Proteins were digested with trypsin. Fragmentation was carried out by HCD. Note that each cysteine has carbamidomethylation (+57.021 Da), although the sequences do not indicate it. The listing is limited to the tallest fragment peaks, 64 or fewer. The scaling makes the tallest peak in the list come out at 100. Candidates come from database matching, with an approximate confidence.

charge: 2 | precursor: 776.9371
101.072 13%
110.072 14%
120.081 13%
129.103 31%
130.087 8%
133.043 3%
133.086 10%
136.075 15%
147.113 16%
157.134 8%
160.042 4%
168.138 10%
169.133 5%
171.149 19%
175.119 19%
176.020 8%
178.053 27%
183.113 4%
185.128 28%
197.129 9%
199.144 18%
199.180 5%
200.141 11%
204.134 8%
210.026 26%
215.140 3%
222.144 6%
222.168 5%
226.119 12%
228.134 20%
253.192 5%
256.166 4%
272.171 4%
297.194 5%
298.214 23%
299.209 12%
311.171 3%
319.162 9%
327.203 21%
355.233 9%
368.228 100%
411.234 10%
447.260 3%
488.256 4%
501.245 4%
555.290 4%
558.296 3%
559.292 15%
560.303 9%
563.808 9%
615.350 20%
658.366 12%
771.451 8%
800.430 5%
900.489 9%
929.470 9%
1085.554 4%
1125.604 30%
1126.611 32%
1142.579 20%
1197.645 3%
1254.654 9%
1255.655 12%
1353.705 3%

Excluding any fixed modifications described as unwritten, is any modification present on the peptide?
Negative.

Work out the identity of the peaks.
147.113 (y1); 204.134 (y2); 319.162 (y3); 447.260 (y4); 615.350 (y6); 800.430 (y8); 929.470 (y9); 1085.554 (y11); 1142.579 (y12); 1255.655 (y13); 185.128 (b2); 298.214 (b3); 129.103 (y1-H2O); 130.087 (y1-NH3); 157.134 (a2); 228.134 (LGG internal); 297.194 (PAK internal); 327.203 (LGGV internal); 355.233 (AILG internal); 101.072 (imm(Q))

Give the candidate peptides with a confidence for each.
* LAILGGVEGQPAKDGK | 99%

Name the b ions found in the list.
b2 and b3.

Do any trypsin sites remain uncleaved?
1, on the C-terminal side of K13.

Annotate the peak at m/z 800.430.
Ion y8 is the peak at m/z 800.430: the last 8 residues (GQPAKDGK), charge 1+.

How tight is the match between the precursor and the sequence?
theoretical_mz=776.9383; error=-1.6 ppm.